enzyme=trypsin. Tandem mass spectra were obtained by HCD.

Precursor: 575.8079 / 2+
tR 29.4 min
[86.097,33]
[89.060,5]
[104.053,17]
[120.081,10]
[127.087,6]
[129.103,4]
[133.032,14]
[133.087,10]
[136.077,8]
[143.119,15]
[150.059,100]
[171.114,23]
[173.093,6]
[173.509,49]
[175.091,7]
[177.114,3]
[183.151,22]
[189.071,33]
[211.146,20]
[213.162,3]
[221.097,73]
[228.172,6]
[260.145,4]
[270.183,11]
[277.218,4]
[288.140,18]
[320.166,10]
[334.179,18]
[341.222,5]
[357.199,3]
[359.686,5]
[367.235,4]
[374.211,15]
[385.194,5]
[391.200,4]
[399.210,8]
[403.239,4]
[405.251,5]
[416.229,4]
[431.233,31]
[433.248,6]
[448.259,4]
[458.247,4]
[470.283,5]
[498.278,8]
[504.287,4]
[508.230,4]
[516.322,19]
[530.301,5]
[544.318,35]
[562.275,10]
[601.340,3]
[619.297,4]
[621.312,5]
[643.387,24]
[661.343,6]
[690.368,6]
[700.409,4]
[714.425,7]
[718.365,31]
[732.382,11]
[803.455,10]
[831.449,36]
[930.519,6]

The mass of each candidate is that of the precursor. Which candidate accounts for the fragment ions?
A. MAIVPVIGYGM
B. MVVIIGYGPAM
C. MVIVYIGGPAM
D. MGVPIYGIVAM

The answer is D.

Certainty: 99%
Fragment matches:
150.06 → y1
221.10 → y2
320.17 → y3
433.25 → y4
189.07 → b2
288.14 → b3
385.19 → b4
498.28 → b5
661.34 → b6
718.37 → b7
831.45 → b8
930.52 → b9
260.15 → a3
357.20 → a4
470.28 → a5
690.37 → a7
803.46 → a8
143.12 → int. GI-CO
171.11 → int. GI
183.15 → int. PI-CO
211.15 → int. PI
213.16 → int. IV
270.18 → int. GIV
334.18 → int. IYG
341.22 → int. GIVA
367.24 → int. GVPI
374.21 → int. PIY
431.23 → int. PIYG
544.32 → int. PIYGI
643.39 → int. PIYGIV
86.10 → immonium L/I
104.05 → immonium M
136.08 → immonium Y